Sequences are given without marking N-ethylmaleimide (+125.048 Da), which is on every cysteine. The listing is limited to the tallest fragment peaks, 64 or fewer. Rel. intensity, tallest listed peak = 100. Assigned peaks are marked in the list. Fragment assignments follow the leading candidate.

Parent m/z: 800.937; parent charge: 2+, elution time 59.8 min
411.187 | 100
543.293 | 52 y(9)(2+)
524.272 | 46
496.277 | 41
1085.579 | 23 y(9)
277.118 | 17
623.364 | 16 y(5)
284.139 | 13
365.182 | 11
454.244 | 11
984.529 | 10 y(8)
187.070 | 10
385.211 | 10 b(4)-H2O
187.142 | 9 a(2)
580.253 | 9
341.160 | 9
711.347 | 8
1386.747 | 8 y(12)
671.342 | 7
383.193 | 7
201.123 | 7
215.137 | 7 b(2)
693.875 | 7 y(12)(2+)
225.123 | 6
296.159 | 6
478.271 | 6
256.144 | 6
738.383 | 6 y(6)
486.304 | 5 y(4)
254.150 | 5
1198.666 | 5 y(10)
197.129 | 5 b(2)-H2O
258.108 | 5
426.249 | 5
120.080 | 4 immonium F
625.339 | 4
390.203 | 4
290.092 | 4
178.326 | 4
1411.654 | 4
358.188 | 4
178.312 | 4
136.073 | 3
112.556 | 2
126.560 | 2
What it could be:
1. TLSTITFVDHPTIR, probability 0.99
Theoretical neutral mass: 1599.8621 Da | Backbone bonds with an ion: 7 of 13 | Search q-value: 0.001 | Precursor neutral mass: 1599.859 Da

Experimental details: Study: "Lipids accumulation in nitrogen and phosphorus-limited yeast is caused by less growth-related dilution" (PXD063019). Organisms in this study: Yarrowia lipolytica and Rhodotorula toruloides. Recorded for this sample: strain: IFO0880; material: cells; method: label-free data-dependent acquisition, Orbitrap Fusion Lumos. Proteolysis was carried out with trypsin. Fragmentation mode: HCD.